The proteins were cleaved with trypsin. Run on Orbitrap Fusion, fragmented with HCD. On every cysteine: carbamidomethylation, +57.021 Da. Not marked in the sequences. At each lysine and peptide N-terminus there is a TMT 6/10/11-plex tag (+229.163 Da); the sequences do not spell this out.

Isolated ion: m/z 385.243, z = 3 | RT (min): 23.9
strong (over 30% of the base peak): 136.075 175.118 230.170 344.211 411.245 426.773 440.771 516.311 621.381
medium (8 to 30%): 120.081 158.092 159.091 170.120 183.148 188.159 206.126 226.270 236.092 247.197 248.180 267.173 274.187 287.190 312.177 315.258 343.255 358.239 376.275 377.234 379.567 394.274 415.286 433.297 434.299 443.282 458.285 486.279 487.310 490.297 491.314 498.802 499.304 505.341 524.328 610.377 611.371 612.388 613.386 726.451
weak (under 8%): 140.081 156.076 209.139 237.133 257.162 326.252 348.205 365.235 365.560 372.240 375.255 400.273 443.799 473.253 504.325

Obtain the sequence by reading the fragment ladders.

The precursor is at m/z 385.243, its charge is 3+, and its neutral mass is 1152.707 Da.

y ladder, read from the C-terminal end, beginning with water plus a proton (19.018):
y1 175.118: +156.100 = R
y2 274.187: +99.069 = V
y3 411.245: +137.058 = H
y4 524.328: +113.083 = L/I
y5 621.381: +97.053 = P
MH+ - last y ion: 532.33 = a gap that fits F + R, after taking off the terminal +229.16 (order open)

That gives <532.33>PLHVR; these steps do not settle the rest. Mass does not tell L from I, so L stands for either.

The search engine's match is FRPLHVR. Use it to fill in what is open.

[+229.1629]-FR accounts for the 532.33 gap (calc. 532.332).
The whole peptide comes to 1152.708 Da, against 1152.707 measured.

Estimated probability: 0.99
Labelled peaks: imm F = 120.08 | y1-NH3 = 158.09 | y1 = 175.12 | y3 2+ = 206.13 | intact tag = 230.17 | y2-NH3 = 257.16 | b2 2+ = 267.17 | y2 = 274.19 | PLH internal = 348.21 | b4 2+ = 372.24 | b1 = 377.23 | precursor-NH3 3+ = 379.57 | y3 = 411.25 | b5 2+ = 440.77 | a2 = 505.34 | b2-NH3 = 516.31 | y4 = 524.33 | y5 = 621.38 | b4-NH3 = 726.45